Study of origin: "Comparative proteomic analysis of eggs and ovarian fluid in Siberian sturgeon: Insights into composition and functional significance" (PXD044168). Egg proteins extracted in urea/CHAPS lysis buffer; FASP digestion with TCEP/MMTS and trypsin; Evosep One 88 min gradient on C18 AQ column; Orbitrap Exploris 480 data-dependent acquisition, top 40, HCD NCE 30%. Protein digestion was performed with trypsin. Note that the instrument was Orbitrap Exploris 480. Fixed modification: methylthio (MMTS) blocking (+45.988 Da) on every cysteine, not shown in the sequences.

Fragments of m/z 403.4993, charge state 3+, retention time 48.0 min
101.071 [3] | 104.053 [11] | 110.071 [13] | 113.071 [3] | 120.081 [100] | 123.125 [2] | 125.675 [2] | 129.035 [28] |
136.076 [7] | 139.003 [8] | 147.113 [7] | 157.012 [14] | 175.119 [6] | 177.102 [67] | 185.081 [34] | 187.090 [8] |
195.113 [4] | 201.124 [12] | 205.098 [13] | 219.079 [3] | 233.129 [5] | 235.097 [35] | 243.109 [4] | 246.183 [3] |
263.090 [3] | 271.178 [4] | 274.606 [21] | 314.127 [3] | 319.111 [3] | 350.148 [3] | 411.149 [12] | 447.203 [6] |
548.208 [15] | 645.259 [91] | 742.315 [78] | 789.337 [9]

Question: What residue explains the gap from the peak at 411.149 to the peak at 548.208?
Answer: Spacing 137.059 -> histidine (H), residue mass 137.059.

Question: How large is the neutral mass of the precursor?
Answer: By the relation M = (m/z − 1.00728) × 3, M is 1207.476 Da.

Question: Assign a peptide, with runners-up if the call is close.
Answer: GFCLPPHCSR
Match confidence: 99%
Could also be: -

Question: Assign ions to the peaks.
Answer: 175.12 = y1 +R; 411.15 = y3 +CS; 548.21 = y4 +H; 274.61 = y4++; 645.26 = y5 +P; 742.32 = y6 +P; 205.10 = b2 +GF; 314.13 = y5-H2O++; 187.09 = b2-H2O; 177.10 = a2; 195.11 = PP internal; 263.09 = CL internal; 110.07 = immonium H; 120.08 = immonium F

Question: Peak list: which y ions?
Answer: y1, y3, y4, y5 and y6.

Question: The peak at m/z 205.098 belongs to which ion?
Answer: The peak at m/z 205.098 is assigned to b2, which represents the first 2 residues (GF), charge 1+.

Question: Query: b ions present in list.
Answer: b2.